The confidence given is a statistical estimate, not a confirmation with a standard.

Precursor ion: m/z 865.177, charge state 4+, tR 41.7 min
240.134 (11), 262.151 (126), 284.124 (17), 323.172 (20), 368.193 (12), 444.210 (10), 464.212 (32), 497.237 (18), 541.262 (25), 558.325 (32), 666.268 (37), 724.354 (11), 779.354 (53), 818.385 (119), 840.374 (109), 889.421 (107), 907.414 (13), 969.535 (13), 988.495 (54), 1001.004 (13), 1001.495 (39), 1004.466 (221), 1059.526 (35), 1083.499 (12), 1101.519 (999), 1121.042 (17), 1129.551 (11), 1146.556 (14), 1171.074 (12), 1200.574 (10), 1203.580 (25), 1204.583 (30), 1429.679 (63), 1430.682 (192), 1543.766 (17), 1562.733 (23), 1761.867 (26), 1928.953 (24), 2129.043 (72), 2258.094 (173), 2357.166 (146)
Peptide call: KATEKPNSLFSDEDKAPAAQEVPPQLSDSDSR [90%]
PTMs: none
Elemental formula: C146H233N41O56
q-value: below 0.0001
From protein: Uncharacterized protein (FUT82_05430, A0A0B7GX56)
Residues: 373-404
Order not shown by the fragments: K1-K5, P6-L9, F10-E13, K15-A16, P17-A19, S27-D28, S29-D30, S31-R32
Assigned peaks: 1101.519 y10; 1004.466 y9; 1430.682 b13-NH3; 2258.094 b21; 2357.166 b22; 262.151 y2; 2129.043 b20; 779.354 y7; 666.268 y6; 558.325 b5; 464.212 y4; 1761.867 b16; 541.262 int(PQLSD); 1562.733 b14; 323.172 int(PPQ); 497.237 int(PAAQE); 1121.042 b21-NH3++; 969.535 b9; 1001.004 b19++; 907.414 y8; 1083.499 y10-H2O; 368.193 int(PAAQ); 724.354 b13++; 240.134 int(APA); 1129.551 b21++; 444.210 int(EDKA)
Apparently also in the isolation window: GQLPEGSAVAPIC(+57.02)EGSR (2+, m/z 864.42): 818.385 y7; 889.421 y8; 988.495 y9; 1059.526 y10; 1146.556 y11; 1203.580 y12; 1429.679 y14

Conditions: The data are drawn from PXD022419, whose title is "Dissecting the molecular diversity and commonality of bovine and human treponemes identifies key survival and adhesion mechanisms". The sample: organism: Treponema phagedenis; material: cell pellet. The digesting enzyme was trypsin. Tandem mass spectra were obtained on Q Exactive.